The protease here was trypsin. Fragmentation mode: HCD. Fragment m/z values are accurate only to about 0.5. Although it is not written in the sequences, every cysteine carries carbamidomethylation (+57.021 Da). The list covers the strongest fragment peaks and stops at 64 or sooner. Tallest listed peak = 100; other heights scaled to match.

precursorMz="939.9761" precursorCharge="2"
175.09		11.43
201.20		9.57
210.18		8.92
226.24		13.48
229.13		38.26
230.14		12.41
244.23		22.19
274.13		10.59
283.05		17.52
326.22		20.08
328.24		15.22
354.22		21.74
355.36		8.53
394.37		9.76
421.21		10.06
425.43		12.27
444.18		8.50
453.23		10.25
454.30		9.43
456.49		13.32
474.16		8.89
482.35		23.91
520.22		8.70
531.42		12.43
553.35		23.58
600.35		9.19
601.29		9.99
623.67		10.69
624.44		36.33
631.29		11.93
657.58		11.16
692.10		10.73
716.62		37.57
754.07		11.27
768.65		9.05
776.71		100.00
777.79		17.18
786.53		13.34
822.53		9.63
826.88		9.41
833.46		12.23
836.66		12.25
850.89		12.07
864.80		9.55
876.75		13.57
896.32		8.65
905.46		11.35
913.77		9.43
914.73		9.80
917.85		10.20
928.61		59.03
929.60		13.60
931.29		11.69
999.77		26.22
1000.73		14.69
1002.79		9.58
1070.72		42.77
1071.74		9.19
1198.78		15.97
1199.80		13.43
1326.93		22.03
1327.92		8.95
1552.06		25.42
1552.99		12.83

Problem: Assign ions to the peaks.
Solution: 175.09 y1 +R, 716.62 y5, 928.61 y7 +PD, 999.77 y8 +A, 1070.72 y9 +A, 1198.78 y10 +Q, 1326.93 y12 +GA, 1552.06 y15 +PGA, 776.71 y15 2+, 229.13 b2 +VE, 328.24 b3 +V, 425.43 b4 +P, 482.35 b5 +G, 553.35 b6 +A, 201.20 a2, 931.29 precursor-H2O 2+, 929.60 y7 isotope, 1000.73 y8 isotope, 1071.74 y9 isotope, 1199.80 y10 isotope, 1327.92 y12 isotope, 1552.99 y15 isotope

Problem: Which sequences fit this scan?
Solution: VEVPGAGAQAAPDWQLNR (0.99)